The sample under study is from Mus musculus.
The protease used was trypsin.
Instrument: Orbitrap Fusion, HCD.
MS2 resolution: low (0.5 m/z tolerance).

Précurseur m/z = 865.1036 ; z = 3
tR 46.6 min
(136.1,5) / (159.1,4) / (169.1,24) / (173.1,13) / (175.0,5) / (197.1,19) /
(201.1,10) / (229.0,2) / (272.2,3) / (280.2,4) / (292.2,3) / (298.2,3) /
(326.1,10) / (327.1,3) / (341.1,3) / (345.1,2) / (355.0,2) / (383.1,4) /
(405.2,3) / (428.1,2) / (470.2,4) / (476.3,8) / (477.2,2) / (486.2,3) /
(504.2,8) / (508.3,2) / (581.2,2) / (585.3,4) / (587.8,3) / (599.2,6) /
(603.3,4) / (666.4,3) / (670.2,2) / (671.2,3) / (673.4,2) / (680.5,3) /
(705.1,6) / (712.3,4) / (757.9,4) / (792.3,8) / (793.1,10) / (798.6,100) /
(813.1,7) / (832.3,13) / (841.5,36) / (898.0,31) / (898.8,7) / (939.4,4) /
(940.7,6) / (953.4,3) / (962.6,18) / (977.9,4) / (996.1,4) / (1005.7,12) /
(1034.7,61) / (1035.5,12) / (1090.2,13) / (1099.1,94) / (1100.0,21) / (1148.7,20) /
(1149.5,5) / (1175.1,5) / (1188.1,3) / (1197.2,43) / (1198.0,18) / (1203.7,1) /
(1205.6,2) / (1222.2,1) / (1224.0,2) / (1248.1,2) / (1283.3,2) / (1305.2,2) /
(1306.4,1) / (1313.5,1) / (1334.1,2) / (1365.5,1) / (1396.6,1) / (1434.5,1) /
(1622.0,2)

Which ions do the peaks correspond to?
a2+ at 173.1, y1+ at 175.0, b2+ at 201.1, b3-H2O+ at 280.2, b3+ at 298.2, y4+ at 476.3, y4+ iso1 at 477.2, b5-H2O+ at 508.3, b7+ at 670.2, y19+++ at 671.2, y13++ at 705.1, y23+++ at 798.6, y15++ at 813.1, y24+++ or y16-H2O++ at 832.3, y16++ at 841.5, y17++ at 898.0, y18++ at 962.6, y19++ at 1005.7, y20++ at 1034.7, y21-H2O++ at 1090.2, y21++ at 1099.1, y22++ at 1148.7, y23-H2O++ at 1188.1, y23++ at 1197.2

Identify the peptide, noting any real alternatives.
* VTPVEGSEIGSETLSVSSSRDSTLR - confident, 99%

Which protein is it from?
Phospholipid phosphatase-related protein type 4 (Plppr4, Q7TME0), residues 708 to 732.

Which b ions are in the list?
b2, b3 and b7.

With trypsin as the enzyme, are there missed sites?
The number of missed sites is 1: after R20.

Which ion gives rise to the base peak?
Assignment for m/z 798.6: y23+++, i.e. the last 23 residues (PVEGSEIGSETLSVSSSRDSTLR), charge 3+.